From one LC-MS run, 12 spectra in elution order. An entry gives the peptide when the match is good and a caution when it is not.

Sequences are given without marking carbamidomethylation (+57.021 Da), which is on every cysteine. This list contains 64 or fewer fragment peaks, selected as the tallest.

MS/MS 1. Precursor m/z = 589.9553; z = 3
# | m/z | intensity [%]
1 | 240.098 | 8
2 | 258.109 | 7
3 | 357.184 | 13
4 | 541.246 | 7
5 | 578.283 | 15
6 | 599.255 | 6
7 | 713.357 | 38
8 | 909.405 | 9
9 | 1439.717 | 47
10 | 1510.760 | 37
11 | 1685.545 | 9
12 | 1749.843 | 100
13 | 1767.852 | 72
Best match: EQAPKDEEKPSSSHAK [60%]; or other [40%]
Matched peaks: 240.098: b2-18, 258.109: b2, 357.184: y7^2, 713.357: y7, 909.405: b8-18, 1439.717: y13, 1510.760: y14, 1767.852: precursor

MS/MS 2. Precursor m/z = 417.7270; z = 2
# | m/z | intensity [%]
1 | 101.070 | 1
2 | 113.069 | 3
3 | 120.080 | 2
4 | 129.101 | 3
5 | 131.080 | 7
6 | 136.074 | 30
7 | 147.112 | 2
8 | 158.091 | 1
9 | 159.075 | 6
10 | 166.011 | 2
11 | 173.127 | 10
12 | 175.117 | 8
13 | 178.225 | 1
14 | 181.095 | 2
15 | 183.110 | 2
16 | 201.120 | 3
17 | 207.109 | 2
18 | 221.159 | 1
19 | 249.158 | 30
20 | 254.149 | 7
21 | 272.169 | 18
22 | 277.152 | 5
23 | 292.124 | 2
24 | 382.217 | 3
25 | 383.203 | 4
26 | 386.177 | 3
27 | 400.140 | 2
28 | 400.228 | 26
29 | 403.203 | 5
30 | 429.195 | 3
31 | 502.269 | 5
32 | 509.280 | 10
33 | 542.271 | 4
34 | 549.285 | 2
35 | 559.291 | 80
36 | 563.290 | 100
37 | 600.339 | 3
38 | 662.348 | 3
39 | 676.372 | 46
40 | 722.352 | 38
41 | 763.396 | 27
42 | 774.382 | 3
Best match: ASLYQPR [99%]
Mods: none; Order not shown by the fragments: none
Matched peaks: 101.070: immonium Q, 131.080: a2, 136.074: immonium Y, 158.091: y1-17, 159.075: b2, 173.127: int SL-28, 175.117: y1, 183.110: int SL-18, 201.120: int SL, 249.158: int LY-28, 254.149: b3-18, 272.169: y2, 277.152: int LY, 292.124: int YQ, 382.217: y3-18, 383.203: y3-17, 400.228: y3, 563.290: y4, 676.372: y5, 763.396: y6

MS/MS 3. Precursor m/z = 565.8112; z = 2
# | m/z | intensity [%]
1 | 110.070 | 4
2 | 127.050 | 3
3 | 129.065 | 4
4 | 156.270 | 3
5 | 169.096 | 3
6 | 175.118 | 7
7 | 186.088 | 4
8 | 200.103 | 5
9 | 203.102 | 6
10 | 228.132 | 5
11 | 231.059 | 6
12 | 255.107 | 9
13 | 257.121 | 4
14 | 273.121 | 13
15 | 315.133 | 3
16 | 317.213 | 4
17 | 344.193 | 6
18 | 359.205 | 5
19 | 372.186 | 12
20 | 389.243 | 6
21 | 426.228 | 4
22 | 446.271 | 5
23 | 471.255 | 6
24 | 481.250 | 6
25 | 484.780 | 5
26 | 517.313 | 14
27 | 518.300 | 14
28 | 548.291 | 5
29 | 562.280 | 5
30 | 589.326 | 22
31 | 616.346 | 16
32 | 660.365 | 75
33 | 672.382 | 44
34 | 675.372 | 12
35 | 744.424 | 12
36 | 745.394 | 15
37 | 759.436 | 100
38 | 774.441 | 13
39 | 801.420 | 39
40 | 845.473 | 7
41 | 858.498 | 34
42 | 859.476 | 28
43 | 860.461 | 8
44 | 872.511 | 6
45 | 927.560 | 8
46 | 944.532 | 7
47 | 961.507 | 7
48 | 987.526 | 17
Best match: GSQVVAAETIR [99%]
Mods: none; Order not shown by the fragments: G1-Q3, T9-I10
Matched peaks: 127.050: b2-18, 175.118: y1, 228.132: int QV, 255.107: b3-18, 273.121: b3, 344.193: a4, 372.186: b4, 389.243: y3, 471.255: b5, 484.780: y9-18^2, 518.300: y4, 589.326: y5, 660.365: y6, 759.436: y7, 858.498: y8

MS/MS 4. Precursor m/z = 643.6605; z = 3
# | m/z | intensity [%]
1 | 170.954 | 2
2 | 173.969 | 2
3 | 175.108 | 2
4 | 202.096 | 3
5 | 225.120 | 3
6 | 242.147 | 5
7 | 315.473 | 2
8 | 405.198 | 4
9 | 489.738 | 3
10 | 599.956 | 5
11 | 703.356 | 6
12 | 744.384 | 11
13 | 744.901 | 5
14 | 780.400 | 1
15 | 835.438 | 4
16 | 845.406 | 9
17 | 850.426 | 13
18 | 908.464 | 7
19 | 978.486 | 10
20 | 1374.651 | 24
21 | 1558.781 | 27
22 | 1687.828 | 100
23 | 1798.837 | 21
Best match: IQEAIAQAEEEERKER [90%]
Mods: none; Order not shown by the fragments: I1-Q2, A6-R16
Matched peaks: 225.120: b2-17, 242.147: b2, 744.384: y12^2, 1374.651: y11, 1558.781: y13, 1687.828: y14, 1798.837: y15-17

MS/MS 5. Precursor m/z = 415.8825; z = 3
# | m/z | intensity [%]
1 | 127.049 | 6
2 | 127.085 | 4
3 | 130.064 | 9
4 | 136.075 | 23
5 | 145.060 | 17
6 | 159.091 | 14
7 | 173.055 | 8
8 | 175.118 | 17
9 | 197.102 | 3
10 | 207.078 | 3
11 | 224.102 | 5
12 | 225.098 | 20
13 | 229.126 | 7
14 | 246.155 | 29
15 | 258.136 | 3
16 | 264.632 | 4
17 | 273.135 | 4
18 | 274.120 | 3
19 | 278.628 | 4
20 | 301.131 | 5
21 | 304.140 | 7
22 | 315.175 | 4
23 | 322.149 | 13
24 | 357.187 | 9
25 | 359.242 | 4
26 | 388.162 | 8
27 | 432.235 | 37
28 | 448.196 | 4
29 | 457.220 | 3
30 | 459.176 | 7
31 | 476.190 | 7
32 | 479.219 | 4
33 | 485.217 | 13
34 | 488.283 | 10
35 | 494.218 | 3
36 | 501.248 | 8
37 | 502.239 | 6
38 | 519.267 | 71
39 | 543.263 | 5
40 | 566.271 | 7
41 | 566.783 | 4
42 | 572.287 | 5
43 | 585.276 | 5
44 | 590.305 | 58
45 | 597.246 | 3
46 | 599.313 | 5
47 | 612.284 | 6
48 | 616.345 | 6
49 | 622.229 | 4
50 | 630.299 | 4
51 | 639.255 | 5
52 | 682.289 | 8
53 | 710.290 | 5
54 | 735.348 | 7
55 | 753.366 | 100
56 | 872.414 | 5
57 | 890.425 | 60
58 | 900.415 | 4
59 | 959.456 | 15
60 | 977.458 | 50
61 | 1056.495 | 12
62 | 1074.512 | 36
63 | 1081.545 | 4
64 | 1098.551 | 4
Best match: RAEWSQELAR [99%]
Mods: none; Order not shown by the fragments: R1-E3
Matched peaks: 159.091: immonium W, 175.118: y1, 229.126: y2-17, 246.155: y2, 357.187: b3, 359.242: y3, 488.283: y4, 501.248: y8-17^2, 543.263: b4, 599.313: y5-17, 612.284: b5-18, 616.345: y5, 630.299: b5, 872.414: y7-17

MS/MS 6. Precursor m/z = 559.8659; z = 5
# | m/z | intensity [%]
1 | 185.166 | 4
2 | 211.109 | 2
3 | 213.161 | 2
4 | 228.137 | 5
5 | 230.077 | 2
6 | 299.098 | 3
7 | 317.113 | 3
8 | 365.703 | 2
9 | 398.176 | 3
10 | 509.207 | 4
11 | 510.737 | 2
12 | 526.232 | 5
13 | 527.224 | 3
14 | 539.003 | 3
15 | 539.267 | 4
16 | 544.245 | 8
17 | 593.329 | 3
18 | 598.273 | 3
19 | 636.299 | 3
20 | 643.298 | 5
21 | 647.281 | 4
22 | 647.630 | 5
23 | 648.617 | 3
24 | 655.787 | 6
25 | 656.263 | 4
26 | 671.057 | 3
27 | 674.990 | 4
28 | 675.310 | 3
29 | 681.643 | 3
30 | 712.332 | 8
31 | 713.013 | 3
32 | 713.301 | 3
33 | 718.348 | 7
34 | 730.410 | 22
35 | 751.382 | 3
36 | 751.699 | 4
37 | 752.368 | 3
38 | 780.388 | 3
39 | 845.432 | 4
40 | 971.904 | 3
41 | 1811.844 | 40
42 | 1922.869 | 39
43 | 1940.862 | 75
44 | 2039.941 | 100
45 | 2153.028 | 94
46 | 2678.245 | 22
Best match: VQDNSVLVEGNHEEREDDHGFITR [90%]
Mods: none; Order not shown by the fragments: V1-Q2, D3-N4, G10-D17, H19-R24
Matched peaks: 185.166: int VL-28, 211.109: b2-17, 213.161: int VL, 228.137: b2, 317.113: int DNS, 365.703: y6^2, 526.232: b5-18, 527.224: b5-17, 544.245: b5, 647.630: y16^3, 718.348: y18^3, 730.410: y6, 751.382: y19^3, 780.388: y20^3, 845.432: y7, 1811.844: y15, 1922.869: y16-18, 1940.862: y16, 2039.941: y17, 2153.028: y18, 2678.245: y23-18

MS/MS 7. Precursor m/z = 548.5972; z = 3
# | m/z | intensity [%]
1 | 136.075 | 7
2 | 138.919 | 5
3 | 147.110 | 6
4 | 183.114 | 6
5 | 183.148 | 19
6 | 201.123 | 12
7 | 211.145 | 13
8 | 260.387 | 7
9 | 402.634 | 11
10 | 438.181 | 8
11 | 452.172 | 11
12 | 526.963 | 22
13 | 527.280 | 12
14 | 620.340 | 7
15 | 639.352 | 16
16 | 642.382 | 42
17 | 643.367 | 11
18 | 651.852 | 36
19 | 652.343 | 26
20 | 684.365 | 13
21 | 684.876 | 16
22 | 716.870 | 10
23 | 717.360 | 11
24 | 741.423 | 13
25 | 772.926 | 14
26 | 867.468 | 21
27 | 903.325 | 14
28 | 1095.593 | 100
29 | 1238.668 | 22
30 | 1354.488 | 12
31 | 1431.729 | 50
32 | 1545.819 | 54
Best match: TM[Oxidation]EEHCVVPDVIAK [90%]
Mods: oxidation on M2; Order not shown by the fragments: T1-C6, P9-A13
Matched peaks: 147.110: y1, 201.123: y2-17, 402.634: b6^2, 452.172: b7^2, 642.382: y6, 903.325: b7

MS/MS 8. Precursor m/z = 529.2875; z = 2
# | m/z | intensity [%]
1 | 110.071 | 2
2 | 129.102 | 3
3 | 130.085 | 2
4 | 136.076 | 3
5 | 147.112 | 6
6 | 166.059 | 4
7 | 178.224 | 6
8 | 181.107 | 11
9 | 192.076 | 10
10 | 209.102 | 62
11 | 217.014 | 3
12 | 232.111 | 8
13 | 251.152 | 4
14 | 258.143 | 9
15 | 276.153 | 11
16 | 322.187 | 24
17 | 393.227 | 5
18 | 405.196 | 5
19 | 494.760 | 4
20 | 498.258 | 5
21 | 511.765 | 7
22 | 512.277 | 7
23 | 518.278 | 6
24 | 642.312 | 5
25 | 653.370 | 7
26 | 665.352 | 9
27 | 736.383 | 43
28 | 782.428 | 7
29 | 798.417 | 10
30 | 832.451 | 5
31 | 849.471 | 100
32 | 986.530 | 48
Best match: AHLAFLEEK [99%]
Mods: none; Order not shown by the fragments: none
Matched peaks: 110.071: immonium H, 129.102: y1-18, 130.085: y1-17, 147.112: y1, 181.107: a2, 209.102: b2, 258.143: y2-18, 276.153: y2, 322.187: b3, 393.227: b4, 405.196: y3, 518.278: y4, 653.370: b6, 665.352: y5, 736.383: y6, 782.428: b7, 832.451: y7-17, 849.471: y7, 986.530: y8

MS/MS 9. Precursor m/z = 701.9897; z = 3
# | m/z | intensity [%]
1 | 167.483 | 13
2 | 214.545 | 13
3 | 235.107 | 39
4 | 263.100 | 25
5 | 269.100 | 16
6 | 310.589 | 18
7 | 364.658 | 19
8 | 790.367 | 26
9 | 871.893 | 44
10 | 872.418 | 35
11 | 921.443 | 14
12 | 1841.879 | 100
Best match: DFVYNEEELAAGKNEM[Oxidation]TK [60%]; or other [40%]
Matched peaks: 235.107: a2, 263.100: b2, 790.367: y14^2, 871.893: y15^2, 921.443: y16^2, 1841.879: y16

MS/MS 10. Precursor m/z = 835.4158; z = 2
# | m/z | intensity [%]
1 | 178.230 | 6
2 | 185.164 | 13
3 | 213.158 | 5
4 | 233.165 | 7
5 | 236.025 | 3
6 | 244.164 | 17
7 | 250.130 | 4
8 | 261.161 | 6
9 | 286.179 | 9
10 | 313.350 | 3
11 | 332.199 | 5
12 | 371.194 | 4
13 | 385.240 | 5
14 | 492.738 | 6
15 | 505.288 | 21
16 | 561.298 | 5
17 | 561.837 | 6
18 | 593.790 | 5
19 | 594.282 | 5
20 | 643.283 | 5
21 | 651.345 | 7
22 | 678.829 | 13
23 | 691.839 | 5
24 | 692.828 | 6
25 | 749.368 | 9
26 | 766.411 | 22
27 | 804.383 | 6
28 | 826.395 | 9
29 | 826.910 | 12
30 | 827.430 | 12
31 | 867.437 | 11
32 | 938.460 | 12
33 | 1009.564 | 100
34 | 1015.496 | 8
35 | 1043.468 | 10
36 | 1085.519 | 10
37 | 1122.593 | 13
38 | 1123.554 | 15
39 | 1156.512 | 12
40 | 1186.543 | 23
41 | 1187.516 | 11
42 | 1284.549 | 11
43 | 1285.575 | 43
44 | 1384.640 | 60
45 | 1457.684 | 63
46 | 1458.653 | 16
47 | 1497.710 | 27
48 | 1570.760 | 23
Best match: VIDGVTM[Oxidation]ASFSNVWK [90%]
Mods: oxidation on M7; Order not shown by the fragments: D3-V5, S9-K15
Matched peaks: 185.164: a2, 213.158: b2, 593.790: y10^2, 826.395: precursor-18^2, 826.910: precursor-17^2, 867.437: y7, 938.460: y8, 1085.519: y9, 1186.543: y10, 1457.684: y13, 1570.760: y14

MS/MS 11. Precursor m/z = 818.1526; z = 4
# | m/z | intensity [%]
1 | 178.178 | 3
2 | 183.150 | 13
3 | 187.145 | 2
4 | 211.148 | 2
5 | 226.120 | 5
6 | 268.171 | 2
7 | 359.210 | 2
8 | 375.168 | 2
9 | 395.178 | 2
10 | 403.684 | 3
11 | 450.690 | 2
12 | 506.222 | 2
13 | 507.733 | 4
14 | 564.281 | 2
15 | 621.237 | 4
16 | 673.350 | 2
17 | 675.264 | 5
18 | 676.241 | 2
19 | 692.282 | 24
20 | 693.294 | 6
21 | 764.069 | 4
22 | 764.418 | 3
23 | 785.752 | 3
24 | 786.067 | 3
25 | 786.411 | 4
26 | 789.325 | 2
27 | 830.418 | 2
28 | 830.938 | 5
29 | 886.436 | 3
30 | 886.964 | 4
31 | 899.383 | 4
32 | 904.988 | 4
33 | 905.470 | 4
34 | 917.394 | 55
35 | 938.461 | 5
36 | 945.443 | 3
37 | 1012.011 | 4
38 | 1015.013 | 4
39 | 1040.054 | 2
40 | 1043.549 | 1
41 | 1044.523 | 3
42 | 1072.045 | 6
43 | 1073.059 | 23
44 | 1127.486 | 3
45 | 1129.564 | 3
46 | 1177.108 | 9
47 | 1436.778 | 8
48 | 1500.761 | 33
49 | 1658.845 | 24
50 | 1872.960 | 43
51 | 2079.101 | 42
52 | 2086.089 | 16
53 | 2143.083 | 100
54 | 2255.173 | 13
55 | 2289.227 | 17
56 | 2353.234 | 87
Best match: NPYMDAPQPIGGGVTISAPHM[Oxidation]HAFALEYLR [90%]
Mods: oxidation on M21; Order not shown by the fragments: N1-Y3, M4-D5, P9-I10, G13-V14, P19-F24, A25-R30
Matched peaks: 226.120: int PQ, 375.168: b3, 621.237: b5, 692.282: b6, 764.418: y6, 786.411: y13^2, 789.325: b7, 886.436: y15^2, 899.383: b8-18, 917.394: b8, 1015.013: y18^2, 1040.054: y20-64^2, 1043.549: y19^2, 1072.045: y20^2, 1177.108: y22^2, 1500.761: y12, 1658.845: y14, 1872.960: y16, 2079.101: y20-64, 2086.089: y19, 2143.083: y20, 2289.227: y22-64, 2353.234: y22

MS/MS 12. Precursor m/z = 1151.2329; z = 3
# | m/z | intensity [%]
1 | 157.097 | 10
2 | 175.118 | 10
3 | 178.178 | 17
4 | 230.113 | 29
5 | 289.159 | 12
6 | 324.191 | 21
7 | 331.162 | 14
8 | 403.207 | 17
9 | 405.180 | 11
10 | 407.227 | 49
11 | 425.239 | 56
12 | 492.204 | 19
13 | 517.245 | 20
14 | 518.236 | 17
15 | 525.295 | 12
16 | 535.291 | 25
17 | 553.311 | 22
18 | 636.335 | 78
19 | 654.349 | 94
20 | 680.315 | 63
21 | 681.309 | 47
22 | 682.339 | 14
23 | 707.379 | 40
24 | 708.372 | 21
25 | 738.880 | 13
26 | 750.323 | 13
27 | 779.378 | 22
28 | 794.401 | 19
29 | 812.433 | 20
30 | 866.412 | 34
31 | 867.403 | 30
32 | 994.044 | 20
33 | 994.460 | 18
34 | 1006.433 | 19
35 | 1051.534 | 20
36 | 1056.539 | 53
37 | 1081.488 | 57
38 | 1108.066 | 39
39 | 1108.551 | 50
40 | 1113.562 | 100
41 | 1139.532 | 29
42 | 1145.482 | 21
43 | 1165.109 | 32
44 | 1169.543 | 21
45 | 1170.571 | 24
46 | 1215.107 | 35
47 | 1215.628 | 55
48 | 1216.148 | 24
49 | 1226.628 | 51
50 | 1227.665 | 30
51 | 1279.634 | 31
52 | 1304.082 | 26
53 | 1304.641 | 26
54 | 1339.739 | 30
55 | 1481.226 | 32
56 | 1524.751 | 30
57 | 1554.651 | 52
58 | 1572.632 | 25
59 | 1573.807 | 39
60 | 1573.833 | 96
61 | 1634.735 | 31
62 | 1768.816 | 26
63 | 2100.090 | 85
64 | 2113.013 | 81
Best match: SPYGSSSTQQTLDNGQLNPHLLGPPTAESLWR [90%]
Mods: none; Order not shown by the fragments: S1-G4, S6-L12, N14-N18, P19-H20, P24-W31
Matched peaks: 157.097: a2, 175.118: y1, 405.180: b4, 492.204: b5, 1056.539: y9, 1108.066: y20^2, 1113.562: y10, 1339.739: y12, 1481.226: b29-17^2, 1573.833: y14, 2100.090: y19

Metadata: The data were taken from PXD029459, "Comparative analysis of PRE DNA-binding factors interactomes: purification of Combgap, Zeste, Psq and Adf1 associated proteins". In terms of species, the sample is from Drosophila melanogaster. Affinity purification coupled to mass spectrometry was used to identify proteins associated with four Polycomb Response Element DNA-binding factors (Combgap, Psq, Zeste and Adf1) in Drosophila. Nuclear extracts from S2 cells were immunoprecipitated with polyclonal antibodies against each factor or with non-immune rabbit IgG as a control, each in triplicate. Sample conditions: strain: S2 cells; material: nuclear extract; extract: immunoprecipitation eluate. The proteins underwent trypsin digestion. Acquisition was done on Orbitrap Fusion Lumos.